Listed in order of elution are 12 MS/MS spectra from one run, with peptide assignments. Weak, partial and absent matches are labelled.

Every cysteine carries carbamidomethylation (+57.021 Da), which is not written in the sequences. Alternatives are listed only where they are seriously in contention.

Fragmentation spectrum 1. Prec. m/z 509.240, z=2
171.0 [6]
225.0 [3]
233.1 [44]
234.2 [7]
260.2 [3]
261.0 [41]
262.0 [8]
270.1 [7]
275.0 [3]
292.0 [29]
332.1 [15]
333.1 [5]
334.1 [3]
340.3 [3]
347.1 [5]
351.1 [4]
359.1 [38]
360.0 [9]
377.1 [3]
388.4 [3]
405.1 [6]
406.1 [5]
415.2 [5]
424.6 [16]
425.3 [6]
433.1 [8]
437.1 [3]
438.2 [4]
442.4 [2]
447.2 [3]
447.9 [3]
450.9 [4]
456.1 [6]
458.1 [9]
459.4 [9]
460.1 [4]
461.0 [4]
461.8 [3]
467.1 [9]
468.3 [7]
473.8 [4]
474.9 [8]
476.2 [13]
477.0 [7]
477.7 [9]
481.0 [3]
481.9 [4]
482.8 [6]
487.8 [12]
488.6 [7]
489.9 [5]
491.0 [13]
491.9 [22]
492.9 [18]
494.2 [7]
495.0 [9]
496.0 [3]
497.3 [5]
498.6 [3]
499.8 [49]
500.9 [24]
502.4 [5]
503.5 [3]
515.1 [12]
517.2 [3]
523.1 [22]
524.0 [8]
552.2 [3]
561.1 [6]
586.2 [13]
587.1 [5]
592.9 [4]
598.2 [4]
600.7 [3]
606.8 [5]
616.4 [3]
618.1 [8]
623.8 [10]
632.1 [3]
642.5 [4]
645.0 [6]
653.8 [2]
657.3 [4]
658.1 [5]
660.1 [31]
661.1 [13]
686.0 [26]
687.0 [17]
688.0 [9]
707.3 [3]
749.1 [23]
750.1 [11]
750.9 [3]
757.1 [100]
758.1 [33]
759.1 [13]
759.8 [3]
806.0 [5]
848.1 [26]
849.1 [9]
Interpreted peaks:
351.1 → y3
523.1 → y5
686.0 → y6
757.1 → y7
261.0 → b2
332.1 → b3
495.0 → b4
552.2 → b5
233.1 → a2
499.8 → prec-H2O^2
496.0 → b4 isotope
524.0 → y5 isotope
758.1 → y7 isotope
Peptide call: FLAYGDM(+15.99)GK (highly likely, 95%)
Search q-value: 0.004

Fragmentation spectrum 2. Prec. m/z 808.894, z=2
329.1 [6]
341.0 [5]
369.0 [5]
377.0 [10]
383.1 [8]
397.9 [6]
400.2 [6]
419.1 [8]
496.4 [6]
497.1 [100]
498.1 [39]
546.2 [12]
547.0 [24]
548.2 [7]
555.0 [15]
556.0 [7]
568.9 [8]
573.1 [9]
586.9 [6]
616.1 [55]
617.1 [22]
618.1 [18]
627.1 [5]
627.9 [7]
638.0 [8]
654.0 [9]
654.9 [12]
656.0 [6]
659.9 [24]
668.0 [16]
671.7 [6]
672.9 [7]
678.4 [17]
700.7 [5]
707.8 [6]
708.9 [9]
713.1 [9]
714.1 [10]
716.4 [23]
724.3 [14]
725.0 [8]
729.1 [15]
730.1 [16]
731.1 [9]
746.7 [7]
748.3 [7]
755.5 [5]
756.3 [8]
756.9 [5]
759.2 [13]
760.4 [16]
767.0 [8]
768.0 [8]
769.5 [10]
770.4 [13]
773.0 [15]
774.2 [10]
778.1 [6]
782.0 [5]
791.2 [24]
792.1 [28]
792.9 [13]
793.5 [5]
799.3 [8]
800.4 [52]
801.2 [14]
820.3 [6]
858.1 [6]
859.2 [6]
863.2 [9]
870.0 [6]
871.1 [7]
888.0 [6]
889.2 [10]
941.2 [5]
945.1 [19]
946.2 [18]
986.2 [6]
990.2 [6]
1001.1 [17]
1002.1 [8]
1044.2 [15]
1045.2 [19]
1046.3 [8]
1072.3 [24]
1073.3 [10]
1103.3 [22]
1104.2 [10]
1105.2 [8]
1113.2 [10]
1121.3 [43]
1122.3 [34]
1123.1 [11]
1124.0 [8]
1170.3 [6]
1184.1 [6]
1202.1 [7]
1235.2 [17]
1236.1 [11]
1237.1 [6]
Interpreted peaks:
616.1 → y5
729.1 → y6
858.1 → y7
945.1 → y8
1044.2 → y9
573.1 → b5
759.2 → b7
888.0 → b8
1001.1 → b9
555.0 → b5-H2O
654.0 → b6-H2O
870.0 → b8-H2O
871.1 → b8-NH3
617.1 → y5 isotope
1002.1 → b9 isotope
Peptide call: EETNVVSELPESQR (less likely, 35%)

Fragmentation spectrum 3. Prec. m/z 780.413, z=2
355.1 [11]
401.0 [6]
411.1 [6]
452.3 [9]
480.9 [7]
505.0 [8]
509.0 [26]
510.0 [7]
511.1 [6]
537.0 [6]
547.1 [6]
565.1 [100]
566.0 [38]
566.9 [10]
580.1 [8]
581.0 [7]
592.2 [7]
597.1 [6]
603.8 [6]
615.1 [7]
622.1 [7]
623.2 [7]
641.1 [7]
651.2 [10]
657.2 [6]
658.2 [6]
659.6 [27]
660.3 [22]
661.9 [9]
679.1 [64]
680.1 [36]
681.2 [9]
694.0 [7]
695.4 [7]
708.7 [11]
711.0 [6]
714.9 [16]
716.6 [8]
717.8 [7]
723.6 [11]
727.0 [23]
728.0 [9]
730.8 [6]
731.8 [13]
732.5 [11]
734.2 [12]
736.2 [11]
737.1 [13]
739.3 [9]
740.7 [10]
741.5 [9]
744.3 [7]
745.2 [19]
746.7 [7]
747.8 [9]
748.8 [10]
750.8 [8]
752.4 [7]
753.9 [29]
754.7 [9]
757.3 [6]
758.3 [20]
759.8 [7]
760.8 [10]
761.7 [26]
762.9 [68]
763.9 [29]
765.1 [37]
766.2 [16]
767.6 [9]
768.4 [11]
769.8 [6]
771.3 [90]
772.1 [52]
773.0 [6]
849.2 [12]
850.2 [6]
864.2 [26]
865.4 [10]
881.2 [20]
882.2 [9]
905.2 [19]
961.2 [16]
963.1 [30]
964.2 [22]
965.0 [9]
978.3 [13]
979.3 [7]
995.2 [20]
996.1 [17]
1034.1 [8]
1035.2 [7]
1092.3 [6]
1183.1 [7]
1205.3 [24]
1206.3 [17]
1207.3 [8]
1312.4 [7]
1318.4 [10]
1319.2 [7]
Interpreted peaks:
411.1 → y3
565.1 → y5
679.1 → y6
849.2 → y8
963.1 → y9
1205.3 → y13
1318.4 → y14
659.6 → y14^2
355.1 → b3
597.1 → b7
711.0 → b8
881.2 → b10
995.2 → b11
1092.3 → b12
1312.4 → b14
509.0 → b6-NH3
580.1 → b7-NH3
864.2 → b10-NH3
978.3 → b11-NH3
771.3 → prec-H2O^2
510.0 → b6-NH3 isotope
566.0 → y5 isotope
680.1 → y6 isotope
850.2 → y8 isotope
882.2 → b10 isotope
964.2 → y9 isotope
979.3 → b11-NH3 isotope
1206.3 → y13 isotope
1319.2 → y14 isotope
Peptide call: QLLGGGANAVNPGYTK (almost certain, 99%)
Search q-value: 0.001

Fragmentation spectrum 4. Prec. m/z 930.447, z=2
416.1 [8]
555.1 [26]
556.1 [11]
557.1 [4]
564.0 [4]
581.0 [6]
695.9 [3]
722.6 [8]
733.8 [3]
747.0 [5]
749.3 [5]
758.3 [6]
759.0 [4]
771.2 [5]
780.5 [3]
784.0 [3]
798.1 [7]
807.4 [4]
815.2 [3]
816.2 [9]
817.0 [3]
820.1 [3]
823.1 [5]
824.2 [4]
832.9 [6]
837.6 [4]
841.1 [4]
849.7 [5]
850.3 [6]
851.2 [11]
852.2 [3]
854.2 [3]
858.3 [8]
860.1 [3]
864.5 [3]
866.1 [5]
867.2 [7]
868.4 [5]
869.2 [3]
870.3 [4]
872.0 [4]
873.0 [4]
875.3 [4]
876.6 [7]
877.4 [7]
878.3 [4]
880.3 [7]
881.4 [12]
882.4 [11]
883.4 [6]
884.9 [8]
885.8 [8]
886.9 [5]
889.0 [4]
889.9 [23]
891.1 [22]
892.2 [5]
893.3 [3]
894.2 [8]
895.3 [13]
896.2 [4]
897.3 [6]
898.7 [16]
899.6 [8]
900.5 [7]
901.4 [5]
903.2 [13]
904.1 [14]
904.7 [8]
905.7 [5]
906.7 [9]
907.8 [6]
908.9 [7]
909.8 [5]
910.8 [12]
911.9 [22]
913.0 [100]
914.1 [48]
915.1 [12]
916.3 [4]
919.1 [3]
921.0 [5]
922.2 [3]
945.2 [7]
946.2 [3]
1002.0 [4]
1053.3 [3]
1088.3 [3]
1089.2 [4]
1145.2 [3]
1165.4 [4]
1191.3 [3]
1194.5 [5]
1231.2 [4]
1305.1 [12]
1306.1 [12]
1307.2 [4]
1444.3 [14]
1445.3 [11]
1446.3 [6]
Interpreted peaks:
555.1 → y5
771.2 → y7
858.3 → y8
945.2 → y9
1444.3 → y14
416.1 → b4
1089.2 → b11
1305.1 → b13
784.0 → b8-H2O
556.1 → y5 isotope
946.2 → y9 isotope
1306.1 → b13 isotope
1445.3 → y14 isotope
Peptide call: DTQAPSN(+0.98)SLSSTDPPTLK (less likely, 30%)

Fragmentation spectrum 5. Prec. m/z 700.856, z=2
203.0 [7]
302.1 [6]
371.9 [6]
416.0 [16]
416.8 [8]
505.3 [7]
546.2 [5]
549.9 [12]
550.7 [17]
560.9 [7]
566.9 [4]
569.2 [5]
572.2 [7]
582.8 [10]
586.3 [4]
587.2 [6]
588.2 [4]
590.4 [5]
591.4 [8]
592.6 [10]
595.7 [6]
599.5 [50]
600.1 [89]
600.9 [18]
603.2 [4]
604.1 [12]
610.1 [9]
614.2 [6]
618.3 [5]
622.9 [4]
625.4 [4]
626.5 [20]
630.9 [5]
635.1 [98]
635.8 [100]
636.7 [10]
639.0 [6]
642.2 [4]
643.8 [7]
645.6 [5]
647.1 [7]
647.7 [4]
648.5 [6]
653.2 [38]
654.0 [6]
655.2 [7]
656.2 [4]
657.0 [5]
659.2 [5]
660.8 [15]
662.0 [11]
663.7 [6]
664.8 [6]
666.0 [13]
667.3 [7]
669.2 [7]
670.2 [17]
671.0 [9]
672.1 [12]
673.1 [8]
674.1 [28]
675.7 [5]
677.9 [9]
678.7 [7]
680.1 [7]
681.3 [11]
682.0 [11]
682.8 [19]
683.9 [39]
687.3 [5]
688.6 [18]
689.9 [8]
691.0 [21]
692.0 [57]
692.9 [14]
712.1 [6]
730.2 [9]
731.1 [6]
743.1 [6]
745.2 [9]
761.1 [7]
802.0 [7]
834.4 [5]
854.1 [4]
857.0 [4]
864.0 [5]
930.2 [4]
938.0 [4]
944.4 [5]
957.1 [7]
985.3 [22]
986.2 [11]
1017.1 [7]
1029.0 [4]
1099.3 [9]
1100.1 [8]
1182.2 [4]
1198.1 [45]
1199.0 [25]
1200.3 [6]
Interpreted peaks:
203.0 → y2
302.1 → y3
730.2 → y8
985.3 → y11
416.0 → b4
600.1 → b6
1099.3 → b12
655.2 → y7-H2O
653.2 → b7-H2O
692.0 → prec-H2O^2
986.2 → y11 isotope
Peptide call: TANEPSAGTQAAVAL (highly likely, 95%)
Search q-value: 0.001

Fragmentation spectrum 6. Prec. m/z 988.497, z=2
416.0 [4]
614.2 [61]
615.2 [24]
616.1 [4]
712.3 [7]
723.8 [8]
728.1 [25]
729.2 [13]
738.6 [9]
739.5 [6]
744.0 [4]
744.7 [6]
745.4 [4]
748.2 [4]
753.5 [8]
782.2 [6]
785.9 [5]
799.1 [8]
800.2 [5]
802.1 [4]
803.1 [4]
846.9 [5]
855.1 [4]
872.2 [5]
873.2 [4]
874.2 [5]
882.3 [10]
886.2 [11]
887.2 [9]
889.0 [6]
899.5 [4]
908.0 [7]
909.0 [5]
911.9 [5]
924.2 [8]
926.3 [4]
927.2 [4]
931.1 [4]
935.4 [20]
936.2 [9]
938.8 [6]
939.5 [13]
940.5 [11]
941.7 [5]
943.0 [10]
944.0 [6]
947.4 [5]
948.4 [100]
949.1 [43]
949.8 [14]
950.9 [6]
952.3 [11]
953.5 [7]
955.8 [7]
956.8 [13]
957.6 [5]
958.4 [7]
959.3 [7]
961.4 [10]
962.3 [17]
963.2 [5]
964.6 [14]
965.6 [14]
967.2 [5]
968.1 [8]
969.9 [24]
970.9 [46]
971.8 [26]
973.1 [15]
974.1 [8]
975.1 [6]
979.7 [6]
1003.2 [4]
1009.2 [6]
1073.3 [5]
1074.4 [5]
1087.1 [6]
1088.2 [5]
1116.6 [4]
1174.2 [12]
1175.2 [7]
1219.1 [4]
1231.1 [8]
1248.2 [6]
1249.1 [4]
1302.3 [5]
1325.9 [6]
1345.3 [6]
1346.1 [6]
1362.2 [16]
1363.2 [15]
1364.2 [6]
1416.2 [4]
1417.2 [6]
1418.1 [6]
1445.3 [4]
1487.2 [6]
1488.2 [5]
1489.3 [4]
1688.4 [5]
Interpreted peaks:
416.0 → y3
614.2 → y5
728.1 → y6
799.1 → y7
886.2 → y8
973.1 → y9
1174.2 → y11
1302.3 → y12
882.3 → y16^2
802.1 → b7
889.0 → b8
1003.2 → b9
1248.2 → b12
1362.2 → b13
1688.4 → b16
872.2 → b8-NH3
1073.3 → b10-NH3
1345.3 → b13-NH3
615.2 → y5 isotope
729.2 → y6 isotope
800.2 → y7 isotope
974.1 → y9 isotope
1175.2 → y11 isotope
1249.1 → b12 isotope
1346.1 → b13-NH3 isotope
1363.2 → b13 isotope
Peptide call: LVAEFNQSNSSANPTQLR (highly likely, 95%)
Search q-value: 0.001

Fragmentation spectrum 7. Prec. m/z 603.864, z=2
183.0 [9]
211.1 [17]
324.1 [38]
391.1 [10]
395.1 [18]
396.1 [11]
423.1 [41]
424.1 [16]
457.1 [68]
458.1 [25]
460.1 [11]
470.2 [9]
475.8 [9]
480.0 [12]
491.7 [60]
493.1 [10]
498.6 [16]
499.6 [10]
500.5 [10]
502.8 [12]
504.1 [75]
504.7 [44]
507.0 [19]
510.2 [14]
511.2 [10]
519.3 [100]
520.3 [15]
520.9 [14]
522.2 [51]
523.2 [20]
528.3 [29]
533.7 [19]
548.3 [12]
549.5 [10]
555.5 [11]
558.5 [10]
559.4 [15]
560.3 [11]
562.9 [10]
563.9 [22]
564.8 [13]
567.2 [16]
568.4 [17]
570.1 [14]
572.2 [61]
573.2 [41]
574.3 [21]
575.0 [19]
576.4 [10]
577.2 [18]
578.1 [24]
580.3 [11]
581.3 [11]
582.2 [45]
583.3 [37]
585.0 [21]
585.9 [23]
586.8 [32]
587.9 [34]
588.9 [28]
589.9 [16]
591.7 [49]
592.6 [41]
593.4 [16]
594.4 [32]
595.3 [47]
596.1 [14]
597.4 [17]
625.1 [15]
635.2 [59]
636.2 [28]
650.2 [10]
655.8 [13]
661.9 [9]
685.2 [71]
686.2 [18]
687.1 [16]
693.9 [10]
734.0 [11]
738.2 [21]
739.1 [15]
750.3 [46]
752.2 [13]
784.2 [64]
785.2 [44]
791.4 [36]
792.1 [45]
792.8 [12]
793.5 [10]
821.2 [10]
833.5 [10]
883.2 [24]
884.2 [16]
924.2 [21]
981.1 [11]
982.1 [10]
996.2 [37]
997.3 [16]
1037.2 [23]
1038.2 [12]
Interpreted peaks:
457.1 → y4
572.2 → y5
685.2 → y6
784.2 → y7
996.2 → y9
498.6 → y9^2
211.1 → b2
324.1 → b3
423.1 → b4
522.2 → b5
635.2 → b6
750.3 → b7
183.0 → a2
395.1 → a4
458.1 → y4 isotope
523.2 → b5 isotope
636.2 → b6 isotope
686.2 → y6 isotope
997.3 → y9 isotope
Peptide call: PILVVLDPQGR (almost certain, 99%)
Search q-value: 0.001

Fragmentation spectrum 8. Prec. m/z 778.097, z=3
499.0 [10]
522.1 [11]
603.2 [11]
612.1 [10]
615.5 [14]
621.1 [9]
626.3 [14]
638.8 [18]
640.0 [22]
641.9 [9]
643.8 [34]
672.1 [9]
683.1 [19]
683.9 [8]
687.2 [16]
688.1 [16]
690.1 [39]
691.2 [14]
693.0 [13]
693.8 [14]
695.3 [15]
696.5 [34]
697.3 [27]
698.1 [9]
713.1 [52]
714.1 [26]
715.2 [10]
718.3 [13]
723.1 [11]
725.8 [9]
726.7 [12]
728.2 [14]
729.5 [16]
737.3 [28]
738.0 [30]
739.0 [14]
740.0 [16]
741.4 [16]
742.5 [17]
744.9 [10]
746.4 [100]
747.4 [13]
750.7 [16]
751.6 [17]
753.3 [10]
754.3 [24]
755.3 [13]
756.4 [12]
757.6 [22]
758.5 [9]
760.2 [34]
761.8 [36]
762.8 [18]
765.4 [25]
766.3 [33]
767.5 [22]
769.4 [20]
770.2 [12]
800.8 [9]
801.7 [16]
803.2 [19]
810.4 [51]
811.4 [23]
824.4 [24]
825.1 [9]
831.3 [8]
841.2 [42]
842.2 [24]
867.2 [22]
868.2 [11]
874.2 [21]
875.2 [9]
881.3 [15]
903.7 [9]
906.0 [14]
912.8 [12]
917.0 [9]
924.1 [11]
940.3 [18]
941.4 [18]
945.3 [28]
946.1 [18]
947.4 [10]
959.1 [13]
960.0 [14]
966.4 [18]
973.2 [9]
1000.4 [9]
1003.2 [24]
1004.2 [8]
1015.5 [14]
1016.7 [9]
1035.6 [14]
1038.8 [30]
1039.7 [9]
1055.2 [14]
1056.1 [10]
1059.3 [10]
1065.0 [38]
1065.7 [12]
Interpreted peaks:
713.1 → y7
841.2 → y8
924.1 → y17^2
746.4 → b14^2
810.4 → b15^2
959.1 → b18^2
1015.5 → b19^2
1065.0 → b20^2
1035.6 → b10 or y10-H2O
714.1 → y7 isotope
842.2 → y8 isotope
Peptide call: TLTAVHEGILEDLVQPAEIVGK (almost certain, 99%)
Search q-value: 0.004

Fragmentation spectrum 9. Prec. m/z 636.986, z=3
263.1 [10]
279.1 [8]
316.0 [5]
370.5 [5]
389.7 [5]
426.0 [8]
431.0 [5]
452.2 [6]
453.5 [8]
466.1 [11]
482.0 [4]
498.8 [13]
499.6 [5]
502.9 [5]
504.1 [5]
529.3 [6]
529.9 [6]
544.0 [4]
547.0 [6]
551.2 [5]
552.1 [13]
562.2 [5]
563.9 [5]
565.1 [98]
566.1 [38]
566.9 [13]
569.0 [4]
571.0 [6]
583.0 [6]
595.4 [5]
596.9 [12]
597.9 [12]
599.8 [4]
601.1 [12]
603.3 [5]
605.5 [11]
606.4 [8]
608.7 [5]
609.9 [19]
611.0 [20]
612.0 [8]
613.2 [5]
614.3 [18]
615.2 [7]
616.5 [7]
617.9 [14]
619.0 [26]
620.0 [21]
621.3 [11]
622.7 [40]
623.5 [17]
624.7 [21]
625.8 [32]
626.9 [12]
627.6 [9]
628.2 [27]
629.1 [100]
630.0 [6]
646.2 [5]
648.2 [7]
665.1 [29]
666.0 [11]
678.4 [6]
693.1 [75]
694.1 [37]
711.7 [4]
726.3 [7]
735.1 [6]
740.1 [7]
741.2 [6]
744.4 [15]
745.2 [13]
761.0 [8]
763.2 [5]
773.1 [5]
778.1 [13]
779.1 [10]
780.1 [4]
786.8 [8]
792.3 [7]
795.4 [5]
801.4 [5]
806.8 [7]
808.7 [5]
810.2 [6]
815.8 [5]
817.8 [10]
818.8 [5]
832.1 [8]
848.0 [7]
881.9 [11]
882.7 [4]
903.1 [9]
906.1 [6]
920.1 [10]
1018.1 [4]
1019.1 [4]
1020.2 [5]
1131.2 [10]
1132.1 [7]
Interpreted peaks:
551.2 → y4
665.1 → y5
622.7 → b11^2
744.4 → b13^2
817.8 → b14^2
881.9 → b15^2
666.0 → y5 isotope
Peptide call: VPADM(+15.99)PLYDILNEFQK (more likely than not, 70%)

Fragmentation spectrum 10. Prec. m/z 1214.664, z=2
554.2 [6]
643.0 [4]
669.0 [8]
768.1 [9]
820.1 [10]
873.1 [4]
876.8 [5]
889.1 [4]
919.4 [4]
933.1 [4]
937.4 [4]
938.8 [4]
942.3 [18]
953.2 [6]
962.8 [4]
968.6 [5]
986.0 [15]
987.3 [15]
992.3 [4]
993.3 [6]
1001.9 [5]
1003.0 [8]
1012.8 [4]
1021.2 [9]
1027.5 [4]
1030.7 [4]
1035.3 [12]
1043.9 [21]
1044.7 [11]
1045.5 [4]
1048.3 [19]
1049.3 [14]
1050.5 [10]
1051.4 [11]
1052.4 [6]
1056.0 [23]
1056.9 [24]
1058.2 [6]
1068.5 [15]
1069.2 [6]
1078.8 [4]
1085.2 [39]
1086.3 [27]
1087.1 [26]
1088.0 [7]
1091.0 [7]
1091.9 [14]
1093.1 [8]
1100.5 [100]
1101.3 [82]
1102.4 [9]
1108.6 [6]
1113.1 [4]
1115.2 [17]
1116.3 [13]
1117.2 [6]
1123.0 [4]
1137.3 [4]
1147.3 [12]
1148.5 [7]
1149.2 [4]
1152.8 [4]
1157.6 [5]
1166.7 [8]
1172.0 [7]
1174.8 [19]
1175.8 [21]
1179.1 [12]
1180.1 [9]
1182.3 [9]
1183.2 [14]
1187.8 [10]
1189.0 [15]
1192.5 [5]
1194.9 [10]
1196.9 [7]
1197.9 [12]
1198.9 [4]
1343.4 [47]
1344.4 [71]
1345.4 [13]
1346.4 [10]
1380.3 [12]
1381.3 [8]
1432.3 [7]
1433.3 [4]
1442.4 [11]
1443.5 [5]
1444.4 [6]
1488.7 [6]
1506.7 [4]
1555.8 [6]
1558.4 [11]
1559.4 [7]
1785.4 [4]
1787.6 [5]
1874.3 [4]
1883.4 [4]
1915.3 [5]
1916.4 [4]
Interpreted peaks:
669.0 → y6
1048.3 → y11
1147.3 → y12
1343.4 → y14
1442.4 → y15
1056.0 → y21^2
643.0 → b6
986.0 → b9
1085.2 → b10
1182.3 → b11
1380.3 → b13
987.3 → b20^2
1043.9 → b21^2
1100.5 → b22^2
1049.3 → y11 isotope
1086.3 → b10 isotope
1148.5 → y12 isotope
1381.3 → b13 isotope
1443.5 → y15 isotope
Peptide call: M(+15.99)GIPVEEVDVPVVGGHAGITILPL (almost certain, 99%)
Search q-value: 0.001

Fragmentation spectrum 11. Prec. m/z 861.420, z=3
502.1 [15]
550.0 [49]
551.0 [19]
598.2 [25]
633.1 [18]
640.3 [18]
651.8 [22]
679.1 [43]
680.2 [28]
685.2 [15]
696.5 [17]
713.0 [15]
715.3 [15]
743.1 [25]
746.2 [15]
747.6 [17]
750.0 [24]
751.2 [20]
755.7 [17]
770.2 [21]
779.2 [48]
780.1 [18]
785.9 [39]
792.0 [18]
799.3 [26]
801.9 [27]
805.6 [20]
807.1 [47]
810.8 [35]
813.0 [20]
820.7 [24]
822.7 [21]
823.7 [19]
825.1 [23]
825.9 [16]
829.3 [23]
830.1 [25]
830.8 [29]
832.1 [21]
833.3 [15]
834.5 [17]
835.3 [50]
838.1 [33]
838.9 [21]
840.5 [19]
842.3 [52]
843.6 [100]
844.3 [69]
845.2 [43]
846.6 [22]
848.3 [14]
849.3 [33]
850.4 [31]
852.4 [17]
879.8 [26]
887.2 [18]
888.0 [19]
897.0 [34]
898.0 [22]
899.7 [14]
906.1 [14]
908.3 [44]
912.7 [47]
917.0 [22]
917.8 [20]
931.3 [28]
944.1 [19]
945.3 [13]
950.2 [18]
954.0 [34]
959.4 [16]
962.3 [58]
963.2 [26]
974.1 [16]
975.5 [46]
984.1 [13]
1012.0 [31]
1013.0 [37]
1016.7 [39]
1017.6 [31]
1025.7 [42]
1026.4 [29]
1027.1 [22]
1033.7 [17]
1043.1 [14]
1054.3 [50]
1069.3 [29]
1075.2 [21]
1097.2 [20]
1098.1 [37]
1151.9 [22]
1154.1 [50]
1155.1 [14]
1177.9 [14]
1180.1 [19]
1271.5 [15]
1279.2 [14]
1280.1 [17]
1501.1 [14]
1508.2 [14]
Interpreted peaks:
502.1 → y4
746.2 → y6
962.3 → y8
785.9 → y14^2
843.6 → y15^2
917.0 → y16^2
1016.7 → y18^2
550.0 → b5
640.3 → b12^2
810.8 → b15^2
1154.1 → b21^2
551.0 → b5 isotope
963.2 → y8 isotope
Peptide call: VYDN(+0.98)GSIFDPAVLDLTDEDLLEK (more likely than not, 65%)

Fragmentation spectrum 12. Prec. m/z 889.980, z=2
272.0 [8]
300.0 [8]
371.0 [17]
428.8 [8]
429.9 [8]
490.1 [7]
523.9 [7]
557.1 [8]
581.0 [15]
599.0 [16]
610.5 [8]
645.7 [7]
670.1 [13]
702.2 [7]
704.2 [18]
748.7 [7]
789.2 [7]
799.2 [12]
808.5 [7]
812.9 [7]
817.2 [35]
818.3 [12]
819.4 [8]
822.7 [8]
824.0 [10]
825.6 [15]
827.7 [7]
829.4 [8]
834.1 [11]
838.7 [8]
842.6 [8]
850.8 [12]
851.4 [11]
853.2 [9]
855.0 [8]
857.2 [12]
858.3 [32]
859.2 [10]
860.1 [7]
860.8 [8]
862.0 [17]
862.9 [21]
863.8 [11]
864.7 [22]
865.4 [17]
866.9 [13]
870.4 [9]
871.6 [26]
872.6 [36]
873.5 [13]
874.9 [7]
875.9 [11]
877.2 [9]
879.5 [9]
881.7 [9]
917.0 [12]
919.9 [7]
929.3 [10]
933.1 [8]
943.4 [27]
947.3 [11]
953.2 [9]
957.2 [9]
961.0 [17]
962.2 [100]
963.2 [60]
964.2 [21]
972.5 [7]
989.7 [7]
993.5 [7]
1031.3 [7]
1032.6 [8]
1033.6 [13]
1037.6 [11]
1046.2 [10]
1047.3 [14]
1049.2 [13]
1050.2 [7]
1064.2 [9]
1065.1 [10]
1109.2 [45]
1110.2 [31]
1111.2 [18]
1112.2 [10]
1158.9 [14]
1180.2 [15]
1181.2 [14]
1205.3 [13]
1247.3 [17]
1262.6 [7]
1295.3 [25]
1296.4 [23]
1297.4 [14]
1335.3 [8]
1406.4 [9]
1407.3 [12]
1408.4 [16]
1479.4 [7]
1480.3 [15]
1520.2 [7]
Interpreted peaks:
702.2 → y6
865.4 → y7
962.2 → y8
1109.2 → y9
1180.2 → y10
1295.3 → y11
1408.4 → y12
1479.4 → y13
300.0 → b2
371.0 → b3
599.0 → b5
670.1 → b6
817.2 → b7
581.0 → b5-H2O
799.2 → b7-H2O
272.0 → a2
789.2 → a7
818.3 → b7 isotope
963.2 → y8 isotope
1110.2 → y9 isotope
1296.4 → y11 isotope
Peptide call: WLALDAFPYELIATR (almost certain, 99%)
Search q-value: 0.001

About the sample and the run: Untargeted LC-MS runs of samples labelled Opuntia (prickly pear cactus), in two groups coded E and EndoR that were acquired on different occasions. The peptides come from proteins digested with trypsin. The fragmentation method was CID. The fragment scans are low resolution (about ±0.5 m/z).